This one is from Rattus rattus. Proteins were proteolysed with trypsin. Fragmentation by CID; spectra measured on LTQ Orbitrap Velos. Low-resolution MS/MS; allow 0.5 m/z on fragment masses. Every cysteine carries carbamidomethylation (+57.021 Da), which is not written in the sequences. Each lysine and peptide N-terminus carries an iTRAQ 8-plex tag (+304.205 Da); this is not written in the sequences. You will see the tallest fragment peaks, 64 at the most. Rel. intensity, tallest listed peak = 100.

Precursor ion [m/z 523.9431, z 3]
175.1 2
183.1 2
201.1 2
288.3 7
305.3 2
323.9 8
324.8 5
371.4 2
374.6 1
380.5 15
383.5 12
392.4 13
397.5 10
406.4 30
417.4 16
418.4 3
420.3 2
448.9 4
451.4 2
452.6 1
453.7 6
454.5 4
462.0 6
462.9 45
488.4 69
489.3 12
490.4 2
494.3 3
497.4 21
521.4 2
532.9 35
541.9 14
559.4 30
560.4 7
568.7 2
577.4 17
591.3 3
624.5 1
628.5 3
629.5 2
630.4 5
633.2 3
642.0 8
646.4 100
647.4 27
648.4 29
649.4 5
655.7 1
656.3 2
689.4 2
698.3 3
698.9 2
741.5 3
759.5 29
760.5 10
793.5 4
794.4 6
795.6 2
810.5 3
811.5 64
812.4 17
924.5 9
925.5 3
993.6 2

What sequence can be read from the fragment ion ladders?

The precursor, m/z 523.9431 with charge state 3+, has neutral mass 1568.807 Da.

In the y series, reading runs from the C-terminus and begins at water plus a proton (19.018):
y2 288.3: +269.3 = a gap that could be L/I + R
y3 417.4: +129.1 = E
y4 488.4: +71.0 = A
y5 559.4: +71.0 = A
y6 646.4: +87.0 = S
y7 759.5: +113.1 = L/I
From: last y ion; to: whole peptide (MH+); difference: 810.3 = an unassigned stretch

b series, reading in from the N-terminus, initial value a proton (1.007):
b1 420.3: +419.3 = D with the terminal +304.21
b3 591.3: +171.0 = a gap that could be G + N
b4 648.4: +57.1 = G
b5 811.5: +163.1 = Y
b6 924.5: +113.0 = L/I

From these steps alone: D[gap 171.0]GYLSAAE[gap 269.3]. Each L may be isoleucine.

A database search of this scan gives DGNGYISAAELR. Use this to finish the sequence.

The gap of 171.0 is GN, calculated 171.064.
The gap of 269.3 is LR, calculated 269.185.
Total: 1568.810 Da calculated, 1568.807 Da from the precursor.

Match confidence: almost certain
Peak assignments: [(288.3, "y2+"), (417.4, "y3+"), (488.4, "y4+"), (559.4, "y5+"), (646.4, "y6+"), (323.9, "y6++"), (759.5, "y7+"), (380.5, "y7++"), (462.0, "y8++"), (420.3, "b1+"), (591.3, "b3+"), (648.4, "b4+"), (811.5, "b5+"), (406.4, "b5++"), (924.5, "b6+"), (462.9, "b6++"), (541.9, "b8++"), (577.4, "b9++"), (642.0, "b10++"), (698.3, "b11++"), (741.5, "y7-H2O+"), (371.4, "y7-H2O++"), (630.4, "b4-H2O+"), (793.5, "b5-H2O+"), (794.4, "b5-NH3+"), (993.6, "b7-H2O+"), (497.4, "b7-H2O++"), (532.9, "b8-H2O++"), (392.4, "a1+"), (418.4, "y3+ M+1"), (489.3, "y4+ M+1"), (560.4, "y5+ M+1"), (647.4, "y6+ M+1"), (649.4, "b4+ M+1"), (760.5, "y7+ M+1"), (795.6, "b5-NH3+ M+1"), (812.4, "b5+ M+1"), (925.5, "b6+ M+1")]